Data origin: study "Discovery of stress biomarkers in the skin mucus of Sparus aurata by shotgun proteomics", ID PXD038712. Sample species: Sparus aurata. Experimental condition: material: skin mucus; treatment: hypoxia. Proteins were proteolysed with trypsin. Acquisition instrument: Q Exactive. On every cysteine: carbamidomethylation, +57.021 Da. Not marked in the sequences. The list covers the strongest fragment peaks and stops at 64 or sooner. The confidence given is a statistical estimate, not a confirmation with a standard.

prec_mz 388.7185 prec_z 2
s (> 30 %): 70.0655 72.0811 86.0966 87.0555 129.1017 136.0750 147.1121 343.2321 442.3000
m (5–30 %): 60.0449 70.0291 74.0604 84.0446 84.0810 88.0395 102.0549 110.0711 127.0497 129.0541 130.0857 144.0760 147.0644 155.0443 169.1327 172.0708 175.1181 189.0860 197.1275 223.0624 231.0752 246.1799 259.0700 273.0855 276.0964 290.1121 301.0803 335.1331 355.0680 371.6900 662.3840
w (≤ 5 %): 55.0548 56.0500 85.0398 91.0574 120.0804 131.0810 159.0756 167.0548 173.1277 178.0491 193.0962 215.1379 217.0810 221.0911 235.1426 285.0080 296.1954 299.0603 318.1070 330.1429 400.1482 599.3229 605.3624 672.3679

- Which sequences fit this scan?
  NGYVPVK (0.99)

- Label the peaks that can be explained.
  imm(P) 70.0655
imm(V) 72.0811
imm(K-NH3) 84.0810
a1 87.0555
y1-H2O 129.1017
y1-NH3 130.0857
imm(Y) 136.0750
a2 144.0760
y1 147.1121
b2-NH3 155.0443
internal-VP-CO 169.1327
b2 172.0708
internal-GY-CO 193.0962
internal-VP 197.1275
internal-GY 221.0911
y2 246.1799
internal-VPV 296.1954
b3-NH3 318.1070
b3 335.1331
y3 343.2321
y4 442.3000
y5 605.3624
y6 662.3840